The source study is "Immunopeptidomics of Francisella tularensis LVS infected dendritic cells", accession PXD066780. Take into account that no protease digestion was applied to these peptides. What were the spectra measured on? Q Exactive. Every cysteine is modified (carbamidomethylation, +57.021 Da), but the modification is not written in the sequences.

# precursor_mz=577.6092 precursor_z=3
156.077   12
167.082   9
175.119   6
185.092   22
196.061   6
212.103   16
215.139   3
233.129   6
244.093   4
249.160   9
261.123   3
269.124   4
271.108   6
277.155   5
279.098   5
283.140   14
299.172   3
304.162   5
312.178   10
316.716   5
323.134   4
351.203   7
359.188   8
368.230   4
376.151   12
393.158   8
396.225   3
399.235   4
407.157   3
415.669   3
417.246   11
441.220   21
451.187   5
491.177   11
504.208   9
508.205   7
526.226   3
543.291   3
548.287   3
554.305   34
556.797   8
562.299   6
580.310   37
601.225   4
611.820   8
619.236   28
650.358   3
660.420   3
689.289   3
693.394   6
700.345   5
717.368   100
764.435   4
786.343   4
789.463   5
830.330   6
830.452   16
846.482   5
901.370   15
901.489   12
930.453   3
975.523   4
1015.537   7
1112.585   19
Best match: DPYDQPNAIYIERH
Chance of being right: 98%
Other possibilities: n/a
Chemical formula: C77H111N21O25 | Calculated mass: 1729.8060 Da | Error: -0.1 ppm | Matched intensity: 72% | Cleavages seen: 11 of 13 | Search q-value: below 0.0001 | Taxon: Mus musculus | Neutral mass: 1729.806 Da
Explained peaks: y1 +H at 156.08; y2 +R at 312.18; y3 +E at 441.22; y4 +I at 554.31; y5 +Y at 717.37; y5^2 at 359.19; y6 +I at 830.45; y7 +A at 901.49; y8 +N at 1015.54; y9 +P at 1112.59; y9^2 at 556.80; b3 +DPY at 376.15; b4 +D at 491.18; b5 +Q at 619.24; b7 +PN at 830.33; b8 +A at 901.37; y5-NH3 at 700.35; y9-NH3^2 at 548.29; y10-H2O^2 at 611.82; b5-H2O at 601.23; a2 at 185.09; PN internal at 212.10; PY-CO internal at 233.13; DQ internal at 244.09; IY-CO internal at 249.16; PY internal at 261.12; IY internal at 277.16; YD internal at 279.10; PNA internal at 283.14; NAI internal at 299.17; PNAI internal at 396.23; IER internal at 399.24; YDQ internal at 407.16; PYDQ internal at 504.21; YIER internal at 562.30